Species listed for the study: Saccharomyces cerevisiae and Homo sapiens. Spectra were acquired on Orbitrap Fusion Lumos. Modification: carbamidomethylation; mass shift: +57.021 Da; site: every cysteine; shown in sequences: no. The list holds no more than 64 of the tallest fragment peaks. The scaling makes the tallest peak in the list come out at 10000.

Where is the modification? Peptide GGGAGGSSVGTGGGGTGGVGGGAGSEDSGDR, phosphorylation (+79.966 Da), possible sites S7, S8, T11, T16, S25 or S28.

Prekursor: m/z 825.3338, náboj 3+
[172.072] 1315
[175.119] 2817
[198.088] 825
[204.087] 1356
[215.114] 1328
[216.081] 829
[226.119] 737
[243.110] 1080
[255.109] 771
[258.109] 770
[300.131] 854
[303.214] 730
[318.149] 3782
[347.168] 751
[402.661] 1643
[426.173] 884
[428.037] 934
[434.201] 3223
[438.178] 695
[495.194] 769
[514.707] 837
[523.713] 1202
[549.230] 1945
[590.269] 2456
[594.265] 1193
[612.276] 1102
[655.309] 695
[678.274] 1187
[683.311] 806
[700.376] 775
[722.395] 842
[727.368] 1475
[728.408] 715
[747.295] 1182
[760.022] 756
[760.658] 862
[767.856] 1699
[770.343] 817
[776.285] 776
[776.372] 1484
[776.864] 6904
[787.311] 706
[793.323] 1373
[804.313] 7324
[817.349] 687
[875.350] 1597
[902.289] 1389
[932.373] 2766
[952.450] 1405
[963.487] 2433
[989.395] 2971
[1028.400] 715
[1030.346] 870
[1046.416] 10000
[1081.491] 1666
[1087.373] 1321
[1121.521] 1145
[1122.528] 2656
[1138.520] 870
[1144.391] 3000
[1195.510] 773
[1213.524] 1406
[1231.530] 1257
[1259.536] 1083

The modification lies on S25, hence GGGAGGSSVGTGGGGTGGVGGGAGS[Phospho]EDSGDR. Looking at y(4) at 434.201, y(5) at 549.230 and y(6) at 678.274, the match is with S25, not with S28. Supporting ion data: y(8) at 902.289, y(11) at 1087.373 and y(12) at 1144.391. Fit: S25, not T16. S25 fits y(8) at 902.289, y(11) at 1087.373 and y(12) at 1144.391; the alternative, T11, fails to.

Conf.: 99%
Assignments: y(12)-98 1046.416 | y(8)-98 804.313 | y(4) 434.201 | y(12) 1144.391 | y(11)-98 989.395 | y(1) 175.119 | y(10)-98 932.373 | y(5) 549.230 | y(8)-98(2+) 402.661 | y(9)-98 875.350 | b(18)-18 1213.524 | y(8) 902.289 | a(4) 215.114 | y(11) 1087.373 | b(3) 172.072 | b(18) 1231.530 | y(12)-98(2+) 523.713 | y(6) 678.274 | y(7)-98 747.295 | b(9)-18 612.276 | y(15)-98 1259.536 | b(4) 243.110 | b(7)-18 426.173 | y(10) 1030.346 | b(5) 300.131 | b(11)-18 770.343 | y(3) 347.168 | y(29)(3+) 787.311 | y(9)-98(2+) 438.178